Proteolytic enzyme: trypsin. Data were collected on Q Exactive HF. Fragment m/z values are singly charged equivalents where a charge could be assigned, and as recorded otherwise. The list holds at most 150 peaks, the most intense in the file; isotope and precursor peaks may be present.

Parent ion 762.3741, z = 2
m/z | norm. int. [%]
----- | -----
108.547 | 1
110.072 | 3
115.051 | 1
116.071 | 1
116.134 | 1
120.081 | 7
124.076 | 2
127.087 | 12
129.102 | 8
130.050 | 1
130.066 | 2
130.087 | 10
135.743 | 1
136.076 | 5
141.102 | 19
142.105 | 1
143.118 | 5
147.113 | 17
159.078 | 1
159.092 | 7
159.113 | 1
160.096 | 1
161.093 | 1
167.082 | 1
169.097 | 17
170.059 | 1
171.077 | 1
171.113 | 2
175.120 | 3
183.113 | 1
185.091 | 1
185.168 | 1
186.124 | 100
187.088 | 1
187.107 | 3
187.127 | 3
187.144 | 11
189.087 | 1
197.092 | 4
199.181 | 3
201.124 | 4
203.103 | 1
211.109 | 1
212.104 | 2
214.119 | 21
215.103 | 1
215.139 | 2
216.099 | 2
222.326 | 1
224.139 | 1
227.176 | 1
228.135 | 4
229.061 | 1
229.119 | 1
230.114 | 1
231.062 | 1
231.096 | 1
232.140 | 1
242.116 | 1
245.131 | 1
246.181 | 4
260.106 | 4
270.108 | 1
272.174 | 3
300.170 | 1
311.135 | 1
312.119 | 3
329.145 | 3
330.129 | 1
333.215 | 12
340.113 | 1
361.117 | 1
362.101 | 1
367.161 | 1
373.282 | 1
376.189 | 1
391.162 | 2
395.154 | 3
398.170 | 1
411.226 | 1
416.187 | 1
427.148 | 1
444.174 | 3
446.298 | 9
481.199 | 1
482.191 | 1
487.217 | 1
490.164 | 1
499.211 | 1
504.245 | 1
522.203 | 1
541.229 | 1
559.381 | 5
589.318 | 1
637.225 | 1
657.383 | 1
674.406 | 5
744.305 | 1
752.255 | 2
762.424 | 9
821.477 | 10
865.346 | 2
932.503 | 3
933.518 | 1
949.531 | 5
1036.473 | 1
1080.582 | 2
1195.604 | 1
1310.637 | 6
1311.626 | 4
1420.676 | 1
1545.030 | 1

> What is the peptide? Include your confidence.
  NVDDMQFDIISVK (0.99)

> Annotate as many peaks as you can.
120.081: Imm-F
129.102: y1-H2O
130.087: y1-NH3
147.113: y1
159.113: internal SV-CO
169.097: internal SV-H2O
183.113: internal IS-H2O
186.124: a2
187.107: internal SV
187.127: a2 isotope
197.092: b2-NH3
199.181: internal II-CO
201.124: internal IS
214.119: b2
215.103: internal VD
227.176: internal II
229.119: internal DI
231.062: internal DD
246.181: y2
260.106: internal MQ
311.135: b3-H2O
312.119: b3-NH3
329.145: b3
330.129: internal VDD
333.215: y3
362.101: internal DDM
376.189: internal FDI
391.162: internal QFD
427.148: b4-NH3
444.174: b4
446.298: y4
490.164: internal DDMQ
504.245: internal QFDI
522.203: internal DMQF
559.381: y5
657.383: y6-NH3
674.406: y6
821.477: y7
932.503: y8-NH3
949.531: y8
1080.582: y9
1195.604: y10
1310.637: y11

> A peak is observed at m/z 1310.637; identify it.
m/z 1310.637 = y11; the last 11 residues (DDMQFDIISVK), charge 1+.

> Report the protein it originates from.
non-specific serine/threonine protein kinase (SMACR_01589, A0A8S8ZWW1), residues 309 to 321.